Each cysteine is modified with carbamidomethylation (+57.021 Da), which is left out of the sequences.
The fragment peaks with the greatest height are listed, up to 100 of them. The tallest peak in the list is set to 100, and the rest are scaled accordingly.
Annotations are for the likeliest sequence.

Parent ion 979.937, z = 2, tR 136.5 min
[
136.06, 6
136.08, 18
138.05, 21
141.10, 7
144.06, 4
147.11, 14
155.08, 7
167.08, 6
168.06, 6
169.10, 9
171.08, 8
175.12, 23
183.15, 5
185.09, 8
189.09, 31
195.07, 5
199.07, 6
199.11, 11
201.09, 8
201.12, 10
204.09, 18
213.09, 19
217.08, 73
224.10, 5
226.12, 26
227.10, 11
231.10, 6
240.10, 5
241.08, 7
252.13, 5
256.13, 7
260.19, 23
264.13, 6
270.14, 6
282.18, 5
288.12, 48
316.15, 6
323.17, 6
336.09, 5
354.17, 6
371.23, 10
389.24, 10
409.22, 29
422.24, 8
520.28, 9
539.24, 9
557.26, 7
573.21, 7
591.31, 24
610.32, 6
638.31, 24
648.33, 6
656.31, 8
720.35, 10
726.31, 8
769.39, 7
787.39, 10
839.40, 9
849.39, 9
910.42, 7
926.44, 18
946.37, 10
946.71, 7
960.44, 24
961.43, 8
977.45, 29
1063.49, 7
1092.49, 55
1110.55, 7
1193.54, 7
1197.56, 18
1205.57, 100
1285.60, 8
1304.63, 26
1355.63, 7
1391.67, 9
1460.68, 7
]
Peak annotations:
m/z 147.11: y1+
m/z 189.09: a2+
m/z 199.07: b2-H2O+
m/z 201.09: internal EA
m/z 217.08: b2+
m/z 260.19: y2+
m/z 288.12: b3+
m/z 371.23: y3-H2O+
m/z 389.24: y3+
m/z 520.28: y4+
m/z 557.26: b6-H3PO4+
m/z 591.31: y5+
m/z 656.31: b7-H3PO4+
m/z 720.35: y6+
m/z 769.39: b8-H3PO4+
m/z 787.39: y14-H3PO4++
m/z 849.39: y7+
m/z 960.44: y8-NH3+
m/z 977.45: y8+
m/z 1092.49: y9+
m/z 1205.57: y10+
m/z 1304.63: y11+
m/z 1391.67: y12+
m/z 1460.68: y13-H3PO4+
Peptide call: SEALS(+79.97)SVLDQEEAMEIK (confidence 95%)
Modifications: phosphorylation on S5; Chemical formula: C78H132N19O35PS; Matched intensity: 52%; Cleavages seen: 14 of 16; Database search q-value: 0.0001; Precursor neutral mass: 1957.859 Da

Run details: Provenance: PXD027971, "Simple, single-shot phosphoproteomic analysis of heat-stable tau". Species listed for the study: Macaca mulatta and Rattus norvegicus. Sample details: material: dorsolateral prefrontal cortex; time: 7 years of age; age group: young; extract: heat-stable fraction, TiO2 phosphopeptide enrichment. Protein digestion was performed with trypsin. Instrument for these spectra: Q Exactive.